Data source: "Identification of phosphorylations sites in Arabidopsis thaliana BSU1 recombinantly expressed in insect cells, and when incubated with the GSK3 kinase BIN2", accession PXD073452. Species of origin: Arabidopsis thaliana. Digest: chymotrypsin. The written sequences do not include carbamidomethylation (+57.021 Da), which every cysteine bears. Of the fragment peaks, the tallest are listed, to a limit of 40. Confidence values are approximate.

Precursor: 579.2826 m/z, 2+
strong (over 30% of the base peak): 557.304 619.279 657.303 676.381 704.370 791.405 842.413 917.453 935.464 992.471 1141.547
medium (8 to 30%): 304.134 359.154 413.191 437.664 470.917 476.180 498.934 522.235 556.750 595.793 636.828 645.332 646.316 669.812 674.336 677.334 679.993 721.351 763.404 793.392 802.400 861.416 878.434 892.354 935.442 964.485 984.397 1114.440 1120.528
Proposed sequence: KGSLGGGFSSGGF
Match confidence: high
Close rivals: none
Formula: C51H76N14O17
Error: -0.6 ppm
Cleavages seen: 6 of 12
Species: Homo sapiens
Precursor neutral mass: 1156.551 Da
Specificity: one end was not made by the enzyme
Fragment annotation:
| m/z | ion |
|---|---|
| 557.304 | b7 |
| 676.381 | a8 |
| 704.370 | b8 |
| 763.404 | a9 |
| 791.405 | b9 |
| 861.416 | b10-NH3 |
| 878.434 | b10 |
| 917.453 | b11-H2O |
| 935.464 | b11 |
| 964.485 | a12 |
| 992.471 | b12 |